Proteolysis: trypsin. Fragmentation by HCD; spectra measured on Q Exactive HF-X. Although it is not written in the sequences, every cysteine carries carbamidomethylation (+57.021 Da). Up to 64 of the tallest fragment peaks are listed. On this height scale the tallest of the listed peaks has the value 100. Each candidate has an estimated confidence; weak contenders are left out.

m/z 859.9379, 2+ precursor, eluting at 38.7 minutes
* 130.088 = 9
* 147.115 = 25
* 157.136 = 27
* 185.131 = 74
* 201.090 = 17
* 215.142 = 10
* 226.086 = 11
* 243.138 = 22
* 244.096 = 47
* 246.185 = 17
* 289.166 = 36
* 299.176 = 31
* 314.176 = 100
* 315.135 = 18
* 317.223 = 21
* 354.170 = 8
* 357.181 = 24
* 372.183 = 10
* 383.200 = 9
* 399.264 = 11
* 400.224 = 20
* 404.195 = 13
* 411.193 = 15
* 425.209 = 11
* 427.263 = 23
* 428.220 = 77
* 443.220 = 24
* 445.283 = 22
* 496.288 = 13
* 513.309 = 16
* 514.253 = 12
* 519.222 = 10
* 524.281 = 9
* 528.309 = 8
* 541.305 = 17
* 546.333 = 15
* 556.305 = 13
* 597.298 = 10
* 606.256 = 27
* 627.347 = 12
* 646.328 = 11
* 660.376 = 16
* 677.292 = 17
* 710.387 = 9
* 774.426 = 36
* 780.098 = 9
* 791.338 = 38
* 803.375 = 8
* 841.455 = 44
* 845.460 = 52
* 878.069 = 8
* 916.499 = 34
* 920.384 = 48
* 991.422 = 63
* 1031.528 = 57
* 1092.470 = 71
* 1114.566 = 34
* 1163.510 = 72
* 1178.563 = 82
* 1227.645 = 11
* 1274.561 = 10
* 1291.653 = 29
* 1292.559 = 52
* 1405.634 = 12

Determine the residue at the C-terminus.
Lysine [K].

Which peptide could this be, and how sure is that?
LANEIM(+15.99)DAANNTGAAVK (prob. 0.99)

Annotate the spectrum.
147.115 [y(1)+ +K] | 246.185 [y(2)+ +V] | 317.223 [y(3)+ +A] | 445.283 [y(5)+ +GA] | 546.333 [y(6)+ +T] | 660.376 [y(7)+ +N] | 774.426 [y(8)+ +N] | 845.460 [y(9)+ +A] | 916.499 [y(10)+ +A] | 1031.528 [y(11)+ +D] | 1178.563 [y(12)+ +M(+15.99)] | 1291.653 [y(13)+ +I] | 646.328 [y(13)++] | 185.131 [b(2)+ +LA] | 299.176 [b(3)+ +N] | 428.220 [b(4)+ +E] | 541.305 [b(5)+ +I] | 803.375 [b(7)+ +M(+15.99)D] | 130.088 [y(1)-NH3+] | 1114.566 [y(12)-CH4SO+] | 1227.645 [y(13)-CH4SO+] | 411.193 [b(4)-NH3+] | 524.281 [b(5)-NH3+] | 157.136 [a(2)+] | 400.224 [a(4)+] | 513.309 [a(5)+] | 315.135 [internal ANE] | 357.181 [internal NEI]
Likely interfering peptide: LAELEATAENASDDNR, 2+, precursor 859.91. Ions: 289.166 [y(2)+] | 314.176 [b(3)+] | 404.195 [y(3)+] | 427.263 [b(4)+] | 519.222 [y(4)+] | 556.305 [b(5)+] | 606.256 [y(5)+] | 627.347 [b(6)+] | 677.292 [y(6)+] | 791.338 [y(7)+] | 920.384 [y(8)+] | 991.422 [y(9)+] | 1092.470 [y(10)+] | 1163.510 [y(11)+] | 1292.559 [y(12)+] | 1405.634 [y(13)+]